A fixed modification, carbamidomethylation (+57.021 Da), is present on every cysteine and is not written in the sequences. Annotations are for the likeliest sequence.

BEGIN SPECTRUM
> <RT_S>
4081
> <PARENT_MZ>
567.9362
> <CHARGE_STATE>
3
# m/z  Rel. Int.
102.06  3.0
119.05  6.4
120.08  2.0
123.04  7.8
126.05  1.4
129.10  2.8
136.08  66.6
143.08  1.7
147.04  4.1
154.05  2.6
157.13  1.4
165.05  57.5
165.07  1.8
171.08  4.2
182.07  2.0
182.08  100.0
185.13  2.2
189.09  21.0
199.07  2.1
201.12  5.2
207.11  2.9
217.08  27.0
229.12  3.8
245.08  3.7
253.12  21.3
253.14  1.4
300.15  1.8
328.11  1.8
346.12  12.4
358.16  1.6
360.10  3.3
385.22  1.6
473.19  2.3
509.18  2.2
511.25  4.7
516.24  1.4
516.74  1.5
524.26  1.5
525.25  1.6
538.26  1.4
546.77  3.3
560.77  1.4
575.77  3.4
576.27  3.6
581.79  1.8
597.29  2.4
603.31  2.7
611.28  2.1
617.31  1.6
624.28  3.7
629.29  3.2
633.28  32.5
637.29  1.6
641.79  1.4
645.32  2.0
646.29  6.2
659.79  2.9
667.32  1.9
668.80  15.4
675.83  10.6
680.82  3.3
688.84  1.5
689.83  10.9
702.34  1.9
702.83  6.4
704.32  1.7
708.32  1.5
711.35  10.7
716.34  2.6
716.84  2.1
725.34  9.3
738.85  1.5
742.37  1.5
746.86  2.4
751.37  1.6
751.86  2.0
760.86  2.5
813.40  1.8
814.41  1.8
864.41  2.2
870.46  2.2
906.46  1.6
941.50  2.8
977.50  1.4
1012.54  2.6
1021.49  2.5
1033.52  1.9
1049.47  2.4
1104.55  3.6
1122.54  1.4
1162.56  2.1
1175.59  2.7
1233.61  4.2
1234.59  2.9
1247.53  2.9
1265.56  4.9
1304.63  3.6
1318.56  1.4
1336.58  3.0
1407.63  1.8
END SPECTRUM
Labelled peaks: 182.08 = y1; 253.12 = y2; 217.08 = b2; 346.12 = b3; 509.18 = b4; 906.46 = b7; 1021.49 = b8; 511.25 = b8^2; 575.77 = b9^2; 1265.56 = b10; 633.28 = b10^2; 689.83 = b11^2; 725.34 = b12^2; 760.86 = b13^2; 524.26 = y9-18^2; 1175.59 = y10-18; 199.07 = b2-18; 328.11 = b3-18; 624.28 = b10-18^2; 680.82 = b11-18^2; 716.34 = b12-18^2; 716.84 = b12-17^2; 751.86 = b13-18^2; 189.09 = a2; 143.08 = internal-AA; 157.13 = internal-LA-28; 185.13 = internal-LA; 201.12 = internal-LD-28; 229.12 = internal-LD; 245.08 = internal-DE; 300.15 = internal-DLA; 358.16 = internal-LDE; 360.10 = internal-DED; 385.22 = internal-RLD; 473.19 = internal-LDED; 102.06 = Imm-E; 136.08 = Imm-Y; 576.27 = b9^2 isotope
Proposed sequence: SEEYKRLDEDLAAY
How sure: firm
Could also be: none in contention
Molecular formula: C74H112N18O28
Theoretical neutral mass: 1700.7893 Da
Precursor error: -1.5 ppm
Matched intensity: 61%
Cleavages seen: 10 of 13
Neutral mass: 1700.787 Da
Stretches of unproven order: S1-E2, K5-L7

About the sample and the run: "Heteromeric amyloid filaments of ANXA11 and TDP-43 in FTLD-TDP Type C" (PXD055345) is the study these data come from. The biological source of the sample is Homo sapiens. Sample conditions: material: prefrontal cortex, sarkosyl-insoluble filament extract; clinical group: FTLD-TDP type C; extract: sarkosyl-insoluble, chymotrypsin digest; fraction: 1. Cleaved with chymotrypsin. Acquisition: HCD on Q Exactive Plus.